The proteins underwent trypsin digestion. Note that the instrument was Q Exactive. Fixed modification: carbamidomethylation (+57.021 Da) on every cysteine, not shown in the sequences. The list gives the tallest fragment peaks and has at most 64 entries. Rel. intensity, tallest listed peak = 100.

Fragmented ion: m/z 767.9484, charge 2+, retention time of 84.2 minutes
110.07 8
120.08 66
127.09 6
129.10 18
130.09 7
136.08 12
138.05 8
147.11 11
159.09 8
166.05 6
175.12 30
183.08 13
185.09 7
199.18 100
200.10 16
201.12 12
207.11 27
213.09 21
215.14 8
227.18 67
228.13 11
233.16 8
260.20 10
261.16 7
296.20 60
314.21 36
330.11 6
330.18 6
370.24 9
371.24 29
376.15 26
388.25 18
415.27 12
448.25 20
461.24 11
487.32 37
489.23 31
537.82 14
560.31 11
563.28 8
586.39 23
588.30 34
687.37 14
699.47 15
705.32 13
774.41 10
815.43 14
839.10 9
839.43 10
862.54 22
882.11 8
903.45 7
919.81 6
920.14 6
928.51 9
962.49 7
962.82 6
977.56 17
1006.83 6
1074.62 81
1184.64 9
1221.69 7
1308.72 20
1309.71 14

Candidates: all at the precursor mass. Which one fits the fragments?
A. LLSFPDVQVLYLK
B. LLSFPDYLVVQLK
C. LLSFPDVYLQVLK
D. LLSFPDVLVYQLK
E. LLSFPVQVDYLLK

Choose B, LLSFPDYLVVQLK.

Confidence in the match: 99%
Marked peaks: 120.08 [imm. F]; 129.10 [y1-H2O]; 130.09 [y1-NH3]; 136.08 [imm. Y]; 147.11 [y1]; 185.09 [internal PD-CO]; 199.18 [a2]; 201.12 [internal LS]; 213.09 [internal PD]; 227.18 [b2]; 228.13 [internal VQ]; 260.20 [y2]; 296.20 [b3-H2O]; 314.21 [b3]; 370.24 [y3-H2O]; 376.15 [internal PDY]; 388.25 [y3]; 487.32 [y4]; 489.23 [internal PDYL]; 537.82 [y9 2+]; 586.39 [y5]; 588.30 [internal PDYLV]; 687.37 [internal PDYLVV]; 699.47 [y6]; 862.54 [y7]; 977.56 [y8]; 1074.62 [y9]; 1221.69 [y10]; 1308.72 [y11]